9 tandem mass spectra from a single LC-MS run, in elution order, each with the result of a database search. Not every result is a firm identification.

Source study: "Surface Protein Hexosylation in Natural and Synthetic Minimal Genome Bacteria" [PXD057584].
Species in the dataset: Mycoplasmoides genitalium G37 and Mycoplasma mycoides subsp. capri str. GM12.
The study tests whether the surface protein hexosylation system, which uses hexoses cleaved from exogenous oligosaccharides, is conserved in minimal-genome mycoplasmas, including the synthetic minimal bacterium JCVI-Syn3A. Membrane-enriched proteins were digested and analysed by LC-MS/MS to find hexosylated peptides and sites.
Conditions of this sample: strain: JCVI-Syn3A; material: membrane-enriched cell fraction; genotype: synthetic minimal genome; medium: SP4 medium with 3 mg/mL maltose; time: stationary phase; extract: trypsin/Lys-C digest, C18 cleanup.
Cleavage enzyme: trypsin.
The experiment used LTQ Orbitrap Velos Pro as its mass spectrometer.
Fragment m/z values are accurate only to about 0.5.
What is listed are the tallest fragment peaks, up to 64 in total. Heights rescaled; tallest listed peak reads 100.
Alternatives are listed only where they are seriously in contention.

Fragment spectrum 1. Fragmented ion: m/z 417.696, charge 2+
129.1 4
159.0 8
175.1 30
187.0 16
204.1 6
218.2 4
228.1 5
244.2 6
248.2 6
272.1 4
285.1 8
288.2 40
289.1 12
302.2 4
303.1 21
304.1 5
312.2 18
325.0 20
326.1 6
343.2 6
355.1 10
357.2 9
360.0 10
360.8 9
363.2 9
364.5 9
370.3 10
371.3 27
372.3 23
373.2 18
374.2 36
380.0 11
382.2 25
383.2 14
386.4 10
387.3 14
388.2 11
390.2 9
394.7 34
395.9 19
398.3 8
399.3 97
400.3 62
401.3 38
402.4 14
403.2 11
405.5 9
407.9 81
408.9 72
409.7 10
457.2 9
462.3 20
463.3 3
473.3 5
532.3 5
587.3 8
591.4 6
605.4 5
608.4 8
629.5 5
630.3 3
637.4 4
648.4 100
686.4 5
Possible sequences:
1. DAGEVDTK (0.99)
Molecular formula: C33H55N9O16 | Observed mass: 833.377 Da | Specificity: one end was not made by the enzyme | Stretches of unproven order: D1-A2, T7-K8
Interpreted peaks: 248.2 (y_2); 363.2 (y_3); 462.3 (y_4); 591.4 (y_5); 648.4 (y_6); 325.0 (y_6^2); 187.0 (b_2); 244.2 (b_3); 587.3 (b_6); 129.1 (y_1-H2O); 159.0 (a_2); 463.3 (y_4 M+1)

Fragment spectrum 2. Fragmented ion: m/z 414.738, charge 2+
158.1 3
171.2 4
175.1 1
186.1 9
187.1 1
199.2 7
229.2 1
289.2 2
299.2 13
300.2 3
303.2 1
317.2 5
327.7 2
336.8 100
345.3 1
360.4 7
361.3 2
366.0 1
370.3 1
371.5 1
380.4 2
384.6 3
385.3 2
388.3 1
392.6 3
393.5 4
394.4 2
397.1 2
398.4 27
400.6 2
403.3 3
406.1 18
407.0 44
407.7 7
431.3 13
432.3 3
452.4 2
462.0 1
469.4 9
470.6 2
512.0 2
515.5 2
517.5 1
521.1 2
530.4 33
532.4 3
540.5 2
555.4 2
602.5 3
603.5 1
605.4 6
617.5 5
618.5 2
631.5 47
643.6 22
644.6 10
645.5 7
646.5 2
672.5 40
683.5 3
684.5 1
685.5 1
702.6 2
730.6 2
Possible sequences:
1. [+57.0215]-GAIVAANR (0.70)
2. none of these (0.30)
Observed mass: 827.461 Da
Interpreted peaks: 289.2 (y_2); 360.4 (y_3); 431.3 (y_4); 530.4 (y_5); 643.6 (y_6); 186.1 (b_2); 299.2 (b_3); 398.4 (b_4); 469.4 (b_5); 540.5 (b_6); 406.1 (parent-H2O^2); 361.3 (y_3 M+1); 432.3 (y_4 M+1); 470.6 (b_5 M+1); 644.6 (y_6 M+1)

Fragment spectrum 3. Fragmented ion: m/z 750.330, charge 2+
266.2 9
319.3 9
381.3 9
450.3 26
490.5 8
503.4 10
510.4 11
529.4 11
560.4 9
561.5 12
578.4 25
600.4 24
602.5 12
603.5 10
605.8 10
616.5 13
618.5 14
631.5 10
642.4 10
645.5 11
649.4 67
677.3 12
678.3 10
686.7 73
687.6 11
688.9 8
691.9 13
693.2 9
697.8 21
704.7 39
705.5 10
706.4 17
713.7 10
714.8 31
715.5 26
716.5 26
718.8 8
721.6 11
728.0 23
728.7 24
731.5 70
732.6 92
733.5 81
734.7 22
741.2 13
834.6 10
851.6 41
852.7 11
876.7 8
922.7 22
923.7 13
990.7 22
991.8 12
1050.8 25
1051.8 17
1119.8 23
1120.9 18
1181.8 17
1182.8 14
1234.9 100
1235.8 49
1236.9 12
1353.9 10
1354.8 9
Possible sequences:
1. AH[+57.0215]DENQVAQMGDK (0.45)
2. [+57.0215]-AHDENQVAQMGDK (0.30)
3. none of these (0.25)
The site of the modification is ambiguous.
Observed mass: 1498.645 Da
Interpreted peaks for the first candidate: 319.3 (y_3); 450.3 (y_4); 578.4 (y_5); 649.4 (y_6); 876.7 (y_8); 990.7 (y_9); 1119.8 (y_10); 1234.9 (y_11); 266.2 (b_2); 381.3 (b_3); 510.4 (b_4); 851.6 (b_7); 922.7 (b_8); 1050.8 (b_9); 1181.8 (b_10); 1353.9 (b_12); 561.5 (y_5-NH3); 631.5 (y_6-H2O); 731.5 (y_7-NH3); 834.6 (b_7-NH3); 560.4 (y_5-H2O or y_10^2); 852.7 (b_7 M+1); 923.7 (b_8 M+1); 991.8 (y_9 M+1); 1051.8 (b_9 M+1); 1120.9 (y_10 M+1); 1182.8 (b_10 M+1); 1235.8 (y_11 M+1); 1354.8 (b_12 M+1)

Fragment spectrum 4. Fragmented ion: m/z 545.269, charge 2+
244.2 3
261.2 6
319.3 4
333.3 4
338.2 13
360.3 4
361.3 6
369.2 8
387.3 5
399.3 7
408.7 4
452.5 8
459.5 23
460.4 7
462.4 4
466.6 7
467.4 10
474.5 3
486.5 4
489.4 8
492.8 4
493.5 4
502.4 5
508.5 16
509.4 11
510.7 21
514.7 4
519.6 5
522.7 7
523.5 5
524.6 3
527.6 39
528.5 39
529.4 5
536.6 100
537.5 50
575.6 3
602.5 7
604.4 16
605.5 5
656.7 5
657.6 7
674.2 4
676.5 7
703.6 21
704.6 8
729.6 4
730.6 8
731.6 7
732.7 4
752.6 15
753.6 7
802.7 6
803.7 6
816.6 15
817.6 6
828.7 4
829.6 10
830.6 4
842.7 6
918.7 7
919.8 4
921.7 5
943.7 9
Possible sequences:
1. [+57.0215]-DTIVHEYR (0.45)
2. D[+57.0215]TIVHEYR (0.40)
The site of the modification is ambiguous.
Observed mass: 1088.523 Da
Interpreted peaks for the first candidate: 338.2 (y_2); 467.4 (y_3); 604.4 (y_4); 703.6 (y_5); 816.6 (y_6); 459.5 (y_7^2); 387.3 (b_3); 486.5 (b_4); 752.6 (b_6); 369.2 (b_3-H2O); 536.6 (parent-H2O^2); 704.6 (y_5 M+1); 753.6 (b_6 M+1); 817.6 (y_6 M+1)

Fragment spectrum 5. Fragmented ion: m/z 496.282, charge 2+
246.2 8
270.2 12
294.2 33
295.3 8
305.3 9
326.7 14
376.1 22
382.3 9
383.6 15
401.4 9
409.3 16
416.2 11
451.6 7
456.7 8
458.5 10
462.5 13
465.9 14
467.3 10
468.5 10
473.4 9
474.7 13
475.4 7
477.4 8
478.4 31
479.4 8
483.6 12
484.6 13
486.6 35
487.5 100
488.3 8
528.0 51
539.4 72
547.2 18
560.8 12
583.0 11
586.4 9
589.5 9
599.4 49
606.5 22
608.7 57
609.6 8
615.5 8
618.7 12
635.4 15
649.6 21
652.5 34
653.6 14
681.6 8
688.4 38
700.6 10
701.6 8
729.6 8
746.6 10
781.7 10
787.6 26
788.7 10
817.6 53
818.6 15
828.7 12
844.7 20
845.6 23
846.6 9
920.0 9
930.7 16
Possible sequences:
1. FGSNQIVVK (0.90)
Molecular formula: C45H74N12O13 | Observed mass: 990.549 Da | Stretches of unproven order: I6-V7
Interpreted peaks: 246.2 (y_2); 458.5 (y_4); 586.4 (y_5); 700.6 (y_6); 787.6 (y_7); 844.7 (y_8); 746.6 (b_7); 845.6 (b_8); 729.6 (b_7-NH3); 487.5 (parent-H2O^2); 788.7 (y_7 M+1); 846.6 (b_8 M+1)

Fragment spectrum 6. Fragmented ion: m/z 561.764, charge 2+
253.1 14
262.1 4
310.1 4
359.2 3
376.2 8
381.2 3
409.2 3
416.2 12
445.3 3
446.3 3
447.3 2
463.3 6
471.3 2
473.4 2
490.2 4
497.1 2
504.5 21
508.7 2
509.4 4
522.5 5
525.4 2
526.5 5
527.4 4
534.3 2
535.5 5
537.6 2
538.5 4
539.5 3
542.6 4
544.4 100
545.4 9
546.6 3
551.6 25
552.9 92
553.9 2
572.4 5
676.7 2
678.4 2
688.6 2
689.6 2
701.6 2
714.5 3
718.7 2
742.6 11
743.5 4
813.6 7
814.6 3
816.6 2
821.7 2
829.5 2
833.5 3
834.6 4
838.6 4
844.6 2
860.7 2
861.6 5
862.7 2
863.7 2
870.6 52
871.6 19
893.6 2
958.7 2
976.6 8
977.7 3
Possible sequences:
1. DHGAGIYFDK (0.99)
Molecular formula: C51H71N13O16 | Observed mass: 1121.513 Da | Specificity: one end was not made by the enzyme | Stretches of unproven order: G5-I6
Interpreted peaks: 409.2 (y_3); 572.4 (y_4); 742.6 (y_6); 813.6 (y_7); 870.6 (y_8); 504.5 (y_9^2); 253.1 (b_2); 310.1 (b_3); 381.2 (b_4); 551.6 (b_6); 714.5 (b_7); 861.6 (b_8); 976.6 (b_9); 552.9 (parent-H2O^2); 743.5 (y_6 M+1); 814.6 (y_7 M+1); 862.7 (b_8 M+1); 871.6 (y_8 M+1); 977.7 (b_9 M+1)

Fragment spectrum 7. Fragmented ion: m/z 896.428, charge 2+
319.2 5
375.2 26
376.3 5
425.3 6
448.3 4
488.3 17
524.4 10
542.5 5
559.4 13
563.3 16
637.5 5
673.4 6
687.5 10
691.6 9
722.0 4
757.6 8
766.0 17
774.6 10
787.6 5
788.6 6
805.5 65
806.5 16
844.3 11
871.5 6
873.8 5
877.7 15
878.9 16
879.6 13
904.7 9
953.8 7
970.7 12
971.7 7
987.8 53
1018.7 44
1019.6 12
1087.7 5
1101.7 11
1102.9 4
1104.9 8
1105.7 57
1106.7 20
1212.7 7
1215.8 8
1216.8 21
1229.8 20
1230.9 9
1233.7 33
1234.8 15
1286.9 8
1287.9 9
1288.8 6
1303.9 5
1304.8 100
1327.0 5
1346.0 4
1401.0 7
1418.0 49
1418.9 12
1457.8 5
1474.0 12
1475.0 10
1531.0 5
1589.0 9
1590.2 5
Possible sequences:
1. NFIIAQSNVNQDEN[+0.9840]GK (0.95)
Molecular formula: C75H118N22O29 | Observed mass: 1790.841 Da | Stretches of unproven order: N1-F2, G15-K16
Interpreted peaks: 319.2 (y_3); 448.3 (y_4); 563.3 (y_5); 691.6 (y_6); 805.5 (y_7); 904.7 (y_8); 1018.7 (y_9); 1105.7 (y_10); 1233.7 (y_11); 1304.8 (y_12); 1418.0 (y_13); 1531.0 (y_14); 766.0 (y_14^2); 375.2 (b_3); 488.3 (b_4); 559.4 (b_5); 687.5 (b_6); 774.6 (b_7); 987.8 (b_9); 1101.7 (b_10); 1229.8 (b_11); 1474.0 (b_13); 1589.0 (b_14); 673.4 (y_6-H2O); 787.6 (y_7-H2O); 788.6 (y_7-NH3); 1087.7 (y_10-H2O); 1215.8 (y_11-H2O); 1216.8 (y_11-NH3); 1401.0 (y_13-NH3); 542.5 (b_5-NH3); 757.6 (b_7-NH3); 871.5 (b_8-NH3); 970.7 (b_9-NH3); 1212.7 (b_11-NH3); 1327.0 (b_12-H2O); 376.3 (b_3 M+1); 806.5 (y_7 M+1); 971.7 (b_9-NH3 M+1); 1019.6 (y_9 M+1); 1102.9 (b_10 M+1); 1106.7 (y_10 M+1); 1230.9 (b_11 M+1); 1234.8 (y_11 M+1); 1418.9 (y_13 M+1); 1475.0 (b_13 M+1); 1590.2 (b_14 M+1)

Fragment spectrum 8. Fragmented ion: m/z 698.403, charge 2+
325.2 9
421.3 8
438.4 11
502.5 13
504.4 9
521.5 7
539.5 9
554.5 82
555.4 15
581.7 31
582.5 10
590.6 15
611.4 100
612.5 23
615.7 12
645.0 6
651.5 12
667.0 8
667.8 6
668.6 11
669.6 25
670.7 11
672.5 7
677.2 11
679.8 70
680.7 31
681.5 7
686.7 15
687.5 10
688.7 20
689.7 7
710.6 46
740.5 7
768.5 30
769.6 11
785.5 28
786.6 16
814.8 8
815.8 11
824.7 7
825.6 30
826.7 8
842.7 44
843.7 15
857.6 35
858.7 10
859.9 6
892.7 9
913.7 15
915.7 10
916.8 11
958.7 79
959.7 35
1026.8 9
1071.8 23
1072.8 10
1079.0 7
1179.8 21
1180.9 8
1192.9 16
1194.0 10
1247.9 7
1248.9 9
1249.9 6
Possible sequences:
1. [+57.0215]-GPIITFVGPPGVGK (0.60)
2. none of these (0.40)
Observed mass: 1394.791 Da
Interpreted peaks: 554.5 (y_6); 611.4 (y_7); 710.6 (y_8); 857.6 (y_9); 958.7 (y_10); 1071.8 (y_11); 325.2 (b_3); 438.4 (b_4); 539.5 (b_5); 785.5 (b_7); 842.7 (b_8); 1192.9 (b_12); 521.5 (b_5-H2O); 668.6 (b_6-H2O); 824.7 (b_8-H2O); 555.4 (y_6 M+1); 612.5 (y_7 M+1); 786.6 (b_7 M+1); 843.7 (b_8 M+1); 858.7 (y_9 M+1); 959.7 (y_10 M+1); 1072.8 (y_11 M+1); 1194.0 (b_12 M+1)

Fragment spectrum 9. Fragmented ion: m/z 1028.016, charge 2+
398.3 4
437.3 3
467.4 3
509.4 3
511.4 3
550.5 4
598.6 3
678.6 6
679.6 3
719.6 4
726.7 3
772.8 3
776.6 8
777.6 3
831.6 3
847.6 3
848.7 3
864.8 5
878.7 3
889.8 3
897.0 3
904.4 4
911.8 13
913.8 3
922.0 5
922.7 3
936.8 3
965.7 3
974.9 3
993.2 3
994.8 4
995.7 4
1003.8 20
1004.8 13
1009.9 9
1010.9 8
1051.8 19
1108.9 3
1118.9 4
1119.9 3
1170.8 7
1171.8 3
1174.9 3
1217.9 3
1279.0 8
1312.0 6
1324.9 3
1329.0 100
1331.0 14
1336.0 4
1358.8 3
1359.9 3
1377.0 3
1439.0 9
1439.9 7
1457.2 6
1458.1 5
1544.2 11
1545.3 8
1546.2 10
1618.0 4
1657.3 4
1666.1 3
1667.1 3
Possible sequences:
1. AAFVNIDDQDSSIQLYVR picked at isotope +1 (0.70)
2. none of these (0.30)
Observed mass: 2054.017 Da (M+1 peak)
Interpreted peaks: 437.3 (y_3); 550.5 (y_4); 878.7 (y_7); 1439.0 (y_12); 776.6 (y_13^2); 1439.9 (y_12 M+1)